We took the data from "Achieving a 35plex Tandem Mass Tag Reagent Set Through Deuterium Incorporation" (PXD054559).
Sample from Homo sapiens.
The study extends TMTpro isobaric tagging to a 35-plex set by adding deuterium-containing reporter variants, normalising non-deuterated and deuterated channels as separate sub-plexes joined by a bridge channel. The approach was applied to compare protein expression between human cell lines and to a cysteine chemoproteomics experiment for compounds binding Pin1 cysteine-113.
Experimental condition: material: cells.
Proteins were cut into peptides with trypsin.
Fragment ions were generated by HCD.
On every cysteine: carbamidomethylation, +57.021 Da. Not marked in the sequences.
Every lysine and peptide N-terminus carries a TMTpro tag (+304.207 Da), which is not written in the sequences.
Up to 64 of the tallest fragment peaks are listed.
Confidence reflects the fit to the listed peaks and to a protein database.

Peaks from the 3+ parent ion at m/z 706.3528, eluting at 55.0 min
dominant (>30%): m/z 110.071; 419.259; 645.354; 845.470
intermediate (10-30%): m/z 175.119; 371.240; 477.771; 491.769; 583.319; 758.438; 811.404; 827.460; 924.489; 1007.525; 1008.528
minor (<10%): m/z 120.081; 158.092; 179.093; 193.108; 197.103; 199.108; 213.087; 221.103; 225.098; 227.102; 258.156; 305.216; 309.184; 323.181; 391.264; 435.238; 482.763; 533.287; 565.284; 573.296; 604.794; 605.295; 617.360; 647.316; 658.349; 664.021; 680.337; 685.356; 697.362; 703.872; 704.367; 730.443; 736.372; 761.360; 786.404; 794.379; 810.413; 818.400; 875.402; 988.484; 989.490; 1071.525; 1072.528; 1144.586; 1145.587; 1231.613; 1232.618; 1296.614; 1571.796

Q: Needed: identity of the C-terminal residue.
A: Residue: arginine (R).

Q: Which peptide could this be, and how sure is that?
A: NPEISHM[Oxidation]LNNPDIM[Oxidation]R
Confidence in the match: firm

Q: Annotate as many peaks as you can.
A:
- y1, 175.119
- y3, 435.238
- y5, 647.316
- y6, 761.360
- y7, 875.402
- y8, 988.484
- b1, 419.259
- b3, 645.354
- b4, 758.438
- b5, 845.470
- b6 2+, 491.769
- b7 2+, 565.284
- y1-NH3, 158.092
- y2-CH4SO, 258.156
- y3-CH4SO, 371.240
- y5-CH4SO, 583.319
- y6-CH4SO, 697.362
- y7-CH4SO, 811.404
- y8-CH4SO, 924.489
- y9-CH4SO, 1071.525
- b5-H2O, 827.460
- b6-H2O 2+, 482.763
- a1, 391.264
- a3, 617.360
- a4, 730.443
- internal SH-CO, 197.103
- internal PE-CO, 199.108
- internal PD, 213.087
- internal SH, 225.098
- internal PE, 227.102
- H immonium, 110.071
- tag ion, 305.216
- y8 M+1, 989.490
- y9-CH4SO M+1, 1072.528

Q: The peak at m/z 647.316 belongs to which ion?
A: At m/z 647.316 the ion is y5, which denotes the last 5 residues (PDIMR), charge 1+.

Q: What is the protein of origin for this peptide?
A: Ubiquilin-1 (UBQLN1, Q9UMX0), residues 222 to 236.

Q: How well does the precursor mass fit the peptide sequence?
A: Expected m/z 706.3528; deviation 0.0 ppm.